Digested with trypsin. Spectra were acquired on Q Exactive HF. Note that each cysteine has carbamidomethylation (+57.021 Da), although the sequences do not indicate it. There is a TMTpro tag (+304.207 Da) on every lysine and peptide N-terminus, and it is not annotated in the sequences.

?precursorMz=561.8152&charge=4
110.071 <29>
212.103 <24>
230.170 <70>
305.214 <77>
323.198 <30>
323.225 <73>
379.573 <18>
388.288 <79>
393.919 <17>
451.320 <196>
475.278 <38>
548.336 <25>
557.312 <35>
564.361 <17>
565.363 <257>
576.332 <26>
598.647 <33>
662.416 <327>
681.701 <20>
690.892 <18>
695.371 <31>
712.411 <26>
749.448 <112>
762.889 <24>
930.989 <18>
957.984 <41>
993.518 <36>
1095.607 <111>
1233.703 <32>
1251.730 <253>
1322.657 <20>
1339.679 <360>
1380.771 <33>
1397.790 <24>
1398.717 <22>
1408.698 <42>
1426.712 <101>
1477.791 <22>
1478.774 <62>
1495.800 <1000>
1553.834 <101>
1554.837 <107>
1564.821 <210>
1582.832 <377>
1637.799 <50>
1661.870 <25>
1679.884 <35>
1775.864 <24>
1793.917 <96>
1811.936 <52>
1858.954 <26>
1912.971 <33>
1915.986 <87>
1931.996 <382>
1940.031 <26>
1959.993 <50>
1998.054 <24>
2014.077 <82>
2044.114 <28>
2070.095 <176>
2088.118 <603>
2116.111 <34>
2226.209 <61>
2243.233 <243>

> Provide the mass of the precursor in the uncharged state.
(m/z − 1.00728) × 4 = 2243.232 Da.

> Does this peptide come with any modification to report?
The answer is no.

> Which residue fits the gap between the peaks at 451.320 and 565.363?
Difference 114.043, in line with asparagine (N) (residue mass 114.043).

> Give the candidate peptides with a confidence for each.
* KRNEDEDSPNK	near certain

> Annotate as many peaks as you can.
1495.800 = b7 | 1582.832 = b8 | 662.416 = y3 | 565.363 = y2 | 1251.730 = b5 | 1564.821 = b8-H2O | 451.320 = y1 | 749.448 = y4 | 1554.837 = a8 | 1793.917 = b10 | 305.214 = whole tag | 1478.774 = b7-NH3 | 993.518 = y6 | 1679.884 = b9 | 557.312 = prec-H2O^4 | 598.647 = b10^3 | 1380.771 = b6 | 323.198 = y3-NH3^2 | 548.336 = y2-NH3 | 1661.870 = b9-H2O | 212.103 = int. PN | 1477.791 = b7-H2O | 690.892 = b6^2 | 379.573 = b4^3

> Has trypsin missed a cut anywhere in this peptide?
Total missed: 2 (after K1 and R2).

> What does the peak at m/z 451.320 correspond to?
Peak m/z 451.320 -> y1: the last residue (K), charge 1+.